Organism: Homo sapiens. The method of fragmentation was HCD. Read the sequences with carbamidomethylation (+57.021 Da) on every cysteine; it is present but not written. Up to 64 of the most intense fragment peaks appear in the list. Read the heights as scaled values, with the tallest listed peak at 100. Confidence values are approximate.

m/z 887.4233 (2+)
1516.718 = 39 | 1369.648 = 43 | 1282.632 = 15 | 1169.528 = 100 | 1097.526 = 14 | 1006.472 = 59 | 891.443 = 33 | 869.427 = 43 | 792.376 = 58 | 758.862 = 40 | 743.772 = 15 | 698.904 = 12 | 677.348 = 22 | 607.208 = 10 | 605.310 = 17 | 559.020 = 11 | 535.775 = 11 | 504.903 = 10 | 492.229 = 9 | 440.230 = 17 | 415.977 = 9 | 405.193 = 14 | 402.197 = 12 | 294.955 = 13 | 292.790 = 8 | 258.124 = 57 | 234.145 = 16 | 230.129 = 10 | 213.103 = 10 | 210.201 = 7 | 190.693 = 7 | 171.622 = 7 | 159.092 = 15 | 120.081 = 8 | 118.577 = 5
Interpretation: WAFSLYDVDGN[Deamidated]GTISK
Conf.: 99%
Mods: deamidation on N11
Monoisotopic mass: 1772.8257 Da
Error: +3.6 ppm
Species: Homo sapiens
Observed mass: 1772.832 Da
Peak labels:
mz,ion
234.15,y2+
677.35,y7+
792.38,y8+
891.44,y9+
1006.47,y10+
1169.53,y11+
1369.65,y13+
1516.72,y14+
758.86,y14++
258.12,b2+
405.19,b3+
492.23,b4+
605.31,b5+
230.13,a2+
120.08,immonium F
159.09,immonium W